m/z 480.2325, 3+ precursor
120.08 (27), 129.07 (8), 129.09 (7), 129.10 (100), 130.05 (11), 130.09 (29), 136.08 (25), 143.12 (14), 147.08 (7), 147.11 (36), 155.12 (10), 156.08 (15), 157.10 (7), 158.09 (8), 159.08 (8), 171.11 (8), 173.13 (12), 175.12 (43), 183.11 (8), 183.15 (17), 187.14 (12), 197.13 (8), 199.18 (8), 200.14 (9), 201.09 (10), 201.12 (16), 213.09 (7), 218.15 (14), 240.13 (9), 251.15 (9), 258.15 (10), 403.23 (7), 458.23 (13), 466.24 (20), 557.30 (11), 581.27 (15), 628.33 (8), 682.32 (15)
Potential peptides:
1) KEEAVAETDQYR - 0.99
Modifications: none
Precursor error: +1.4 ppm
Bond coverage: 8 of 11
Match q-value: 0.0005
Measured neutral mass: 1437.676 Da
Cleavage: one end was not made by the enzyme
Order taken from the database: K1-E2, E3-A4, Q10-Y11
Interpreted peaks: 175.12 y(1), 136.08 Imm-Y, 466.24 y(3), 682.32 y(5), 581.27 y(4), 458.23 b(4), 557.30 b(5), 258.15 b(2), 240.13 b(2)-H2O, 158.09 y(1)-NH3, 628.33 b(6)

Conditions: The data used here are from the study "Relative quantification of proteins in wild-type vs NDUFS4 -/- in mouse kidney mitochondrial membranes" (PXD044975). The sample originates from Mus musculus. Sample details: material: kidney mitochondrial membranes; genotype: Ndufs4 knockout (-/-); health: Leigh syndrome model; time: age 4-5 weeks. The proteins were cleaved with trypsin. Instrument: Q Exactive HF (fragmentation by HCD).